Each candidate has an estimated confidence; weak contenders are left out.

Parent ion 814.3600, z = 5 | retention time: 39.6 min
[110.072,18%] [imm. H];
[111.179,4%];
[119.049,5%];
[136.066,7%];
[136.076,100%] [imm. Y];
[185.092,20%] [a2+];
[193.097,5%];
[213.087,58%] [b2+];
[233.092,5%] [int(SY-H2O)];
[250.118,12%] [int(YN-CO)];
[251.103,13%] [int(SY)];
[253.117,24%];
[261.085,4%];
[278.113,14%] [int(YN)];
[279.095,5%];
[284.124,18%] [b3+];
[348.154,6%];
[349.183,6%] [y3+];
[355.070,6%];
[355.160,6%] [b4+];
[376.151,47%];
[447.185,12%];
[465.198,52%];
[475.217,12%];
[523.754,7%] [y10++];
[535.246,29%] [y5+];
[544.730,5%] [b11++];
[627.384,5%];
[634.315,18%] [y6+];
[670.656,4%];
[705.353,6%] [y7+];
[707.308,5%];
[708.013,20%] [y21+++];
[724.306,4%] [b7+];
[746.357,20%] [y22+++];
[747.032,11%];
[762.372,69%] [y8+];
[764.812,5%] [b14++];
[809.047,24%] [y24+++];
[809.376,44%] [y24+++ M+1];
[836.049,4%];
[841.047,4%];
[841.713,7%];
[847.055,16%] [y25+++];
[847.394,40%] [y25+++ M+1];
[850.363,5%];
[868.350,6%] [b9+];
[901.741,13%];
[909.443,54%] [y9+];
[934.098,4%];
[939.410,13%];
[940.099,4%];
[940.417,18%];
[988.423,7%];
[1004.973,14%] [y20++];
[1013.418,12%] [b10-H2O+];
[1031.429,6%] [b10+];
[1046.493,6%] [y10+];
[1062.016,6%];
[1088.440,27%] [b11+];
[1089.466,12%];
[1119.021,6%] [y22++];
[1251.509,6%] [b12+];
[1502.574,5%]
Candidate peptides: {"DPAAMHTGSYGYNYNGMDLSVNRSSASSSHFGAVGESSR picked at isotope +1": "moderate", "DPAAMHTGSYGYNYN[+0.9840]GMDLSVNRSSASSSHFGAVGESSR": "very low"}
Source protein: Homeobox protein Hox-B5 (HOXB5, P09067); Position in protein: 36-74; Organism: Homo sapiens; Observed mass: 4066.764 Da (M+1 peak)

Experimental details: Taxon: Homo sapiens. Peptides were produced with trypsin as the protease. These are HCD spectra.